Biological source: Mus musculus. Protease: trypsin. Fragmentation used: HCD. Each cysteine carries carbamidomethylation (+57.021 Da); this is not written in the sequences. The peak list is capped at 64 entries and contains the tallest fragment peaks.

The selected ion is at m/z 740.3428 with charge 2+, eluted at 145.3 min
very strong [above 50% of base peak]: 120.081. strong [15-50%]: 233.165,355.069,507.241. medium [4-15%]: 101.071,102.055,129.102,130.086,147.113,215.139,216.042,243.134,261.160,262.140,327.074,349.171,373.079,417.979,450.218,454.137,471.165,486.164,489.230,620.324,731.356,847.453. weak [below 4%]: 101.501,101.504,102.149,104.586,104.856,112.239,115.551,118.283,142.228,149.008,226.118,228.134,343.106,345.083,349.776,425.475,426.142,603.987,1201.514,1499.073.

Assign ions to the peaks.
y1 +K = 147.11, y2 +D = 262.14, y3 +S = 349.17, y4 +T = 450.22, y5 +G = 507.24, y6 +L = 620.32, y8 +VQ = 847.45, b2 +FL = 261.16, y1-H2O = 129.10, y1-NH3 = 130.09, y5-H2O = 489.23, y7-NH3 = 731.36, b10-NH3 = 1201.51, a2 = 233.17, int LE-CO = 215.14, int VQ = 228.13, int LE = 243.13, int Y[+79.9663]V = 343.11, int EY[+79.9663]-CO = 345.08, int EY[+79.9663]-H2O = 355.07, int EY[+79.9663] = 373.08, int Y[+79.9663]VQ = 471.17, int LEY[+79.9663] = 486.16, Q immonium = 101.07, E immonium = 102.06, F immonium = 120.08, Y(ph) immonium = 216.04

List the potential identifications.
FLEY[+79.9663]VQLGTSDK, near certain, 99%

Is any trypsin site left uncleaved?
No missed sites.

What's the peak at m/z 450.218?
At m/z 450.218: y4, corresponding to the last 4 residues (TSDK), charge 1+.